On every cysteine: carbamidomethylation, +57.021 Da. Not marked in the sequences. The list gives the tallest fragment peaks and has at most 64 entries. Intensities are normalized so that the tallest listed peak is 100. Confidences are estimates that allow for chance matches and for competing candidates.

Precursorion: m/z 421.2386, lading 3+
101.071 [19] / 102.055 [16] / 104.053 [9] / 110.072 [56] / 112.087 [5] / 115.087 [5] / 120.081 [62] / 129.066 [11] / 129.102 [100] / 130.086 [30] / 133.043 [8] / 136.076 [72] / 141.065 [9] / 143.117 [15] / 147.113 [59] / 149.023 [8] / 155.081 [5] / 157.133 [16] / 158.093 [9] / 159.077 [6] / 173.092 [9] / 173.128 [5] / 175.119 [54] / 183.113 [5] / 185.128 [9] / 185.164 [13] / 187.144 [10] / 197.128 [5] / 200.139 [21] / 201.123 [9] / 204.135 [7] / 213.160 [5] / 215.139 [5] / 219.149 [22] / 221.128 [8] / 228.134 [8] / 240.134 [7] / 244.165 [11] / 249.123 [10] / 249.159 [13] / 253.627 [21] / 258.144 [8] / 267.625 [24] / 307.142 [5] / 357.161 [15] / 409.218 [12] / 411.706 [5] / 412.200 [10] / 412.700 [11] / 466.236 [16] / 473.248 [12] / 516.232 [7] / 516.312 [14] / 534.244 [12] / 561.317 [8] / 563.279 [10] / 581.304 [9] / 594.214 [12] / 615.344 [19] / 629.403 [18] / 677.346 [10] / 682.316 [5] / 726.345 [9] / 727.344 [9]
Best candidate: HTASHVLAQAVK
Confidence: secure
Competing matches: none close
Modifications: none
Molecular formula: C55H92N18O16
Matched intensity: 35%
Backbone bonds with an ion: 6 of 11
Identified fragments: y1 = 147.11; y5 = 516.31; y6 = 629.40; b5 = 534.24; b5++ = 267.63; b8++ = 409.22; b9++ = 473.25; y1-H2O = 129.10; y1-NH3 = 130.09; b5-H2O = 516.23; immonium Q = 101.07; immonium H = 110.07

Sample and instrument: The digesting enzyme was trypsin.